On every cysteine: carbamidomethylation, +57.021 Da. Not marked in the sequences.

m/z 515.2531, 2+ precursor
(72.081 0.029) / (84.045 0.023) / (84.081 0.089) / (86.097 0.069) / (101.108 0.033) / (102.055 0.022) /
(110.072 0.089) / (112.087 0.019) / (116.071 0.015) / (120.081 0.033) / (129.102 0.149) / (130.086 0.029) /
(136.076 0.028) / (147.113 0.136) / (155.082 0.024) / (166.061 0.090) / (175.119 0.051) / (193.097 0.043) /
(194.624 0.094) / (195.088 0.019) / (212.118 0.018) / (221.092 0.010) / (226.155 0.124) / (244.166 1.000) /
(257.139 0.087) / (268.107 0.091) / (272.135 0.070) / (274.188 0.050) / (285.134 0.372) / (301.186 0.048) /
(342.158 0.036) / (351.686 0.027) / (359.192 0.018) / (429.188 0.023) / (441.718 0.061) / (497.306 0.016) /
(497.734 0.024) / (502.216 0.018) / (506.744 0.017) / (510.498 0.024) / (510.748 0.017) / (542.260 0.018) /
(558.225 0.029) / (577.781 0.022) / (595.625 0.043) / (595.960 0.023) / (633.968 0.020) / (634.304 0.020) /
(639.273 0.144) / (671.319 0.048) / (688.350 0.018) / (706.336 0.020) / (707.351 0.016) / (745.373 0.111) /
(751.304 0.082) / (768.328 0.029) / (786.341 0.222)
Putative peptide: FHGSELDPK - 0.99
PTMs: none; Molecular formula: C46H68N12O15; Theoretical neutral mass: 1028.4927 Da; Error: -1.0 ppm; Matched intensity: 70%; Bonds covered: 8 of 8; Order not fixed by the main ion series: none
What each peak is: y1 (147.113), y2 (244.166), y3 (359.192), y6 (688.350), y7 (745.373), y8^2 (441.718), b2 (285.134), b3 (342.158), b4 (429.188), b5 (558.225), b6 (671.319), b7 (786.341), y1-H2O (129.102), y1-NH3 (130.086), y2-H2O (226.155), b7-H2O (768.328), a2 (257.139), prec-NH3^2 (506.744), internal HG (195.088), imm(E-H2O) (84.045), imm(K-NH3) (84.081), imm(L/I) (86.097), imm(K) (101.108), imm(E) (102.055), imm(H) (110.072), imm(F) (120.081)

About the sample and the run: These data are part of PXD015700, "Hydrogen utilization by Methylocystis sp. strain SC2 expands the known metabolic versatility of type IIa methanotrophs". Sample source (organism): Methylocystis hydrogenophila. Sample details: strain: SC2; material: cells. Protein digestion was performed with trypsin. The spectra were recorded on Q Exactive.